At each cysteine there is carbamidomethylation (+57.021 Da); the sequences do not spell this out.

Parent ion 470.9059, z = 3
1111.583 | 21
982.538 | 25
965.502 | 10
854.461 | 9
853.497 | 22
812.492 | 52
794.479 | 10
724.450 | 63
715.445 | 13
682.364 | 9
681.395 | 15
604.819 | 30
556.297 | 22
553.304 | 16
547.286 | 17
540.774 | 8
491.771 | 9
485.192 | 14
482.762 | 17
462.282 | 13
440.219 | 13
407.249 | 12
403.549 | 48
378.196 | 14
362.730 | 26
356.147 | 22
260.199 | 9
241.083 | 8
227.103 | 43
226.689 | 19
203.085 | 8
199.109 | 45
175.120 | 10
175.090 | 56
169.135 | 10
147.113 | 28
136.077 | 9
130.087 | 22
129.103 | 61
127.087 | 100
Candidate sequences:
  AMPEEEPVRGPAK, very strong
Modified residues: none
Calculated monoisotopic mass: 1409.6973 Da
Intensity explained: 54%
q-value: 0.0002
Species: Homo sapiens
Observed mass: 1409.696 Da
Assigned peaks: 129.103 -> y1-H2O | 130.087 -> y1-NH3 | 147.113 -> y1 | 175.090 -> a2 | 203.085 -> b2 | 356.147 -> PEE internal | 362.730 -> y7²⁺ | 403.549 -> y11³⁺ | 482.762 -> y9-H2O²⁺ | 485.192 -> PEEE internal | 491.771 -> y9²⁺ | 547.286 -> y10-H2O²⁺ | 556.297 -> y10²⁺ | 604.819 -> y11²⁺ | 724.450 -> y7 | 853.497 -> y8 | 965.502 -> y9-NH3 | 982.538 -> y9 | 1111.583 -> y10

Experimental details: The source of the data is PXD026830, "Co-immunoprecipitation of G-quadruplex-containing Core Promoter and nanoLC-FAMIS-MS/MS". The sample was obtained from Homo sapiens. Biotinylated G4-containing core promoter DNA on streptavidin beads incubated with HEK293T nuclear extract ± TMPyP4; on-bead two-step trypsin digestion in urea, C18 StageTip desalting; EASY-nLC Hypersil GOLD C18, 3 h gradient, Orbitrap Exploris 480 with FAIMS Pro. Sample details: strain: HEK293T; material: nuclear extract; extract: pull-down with biotinylated G4-containing core promoter DNA; treatment: vehicle (DMSO). The digestion used trypsin. Which instrument and fragmentation? Orbitrap Exploris 480 and HCD.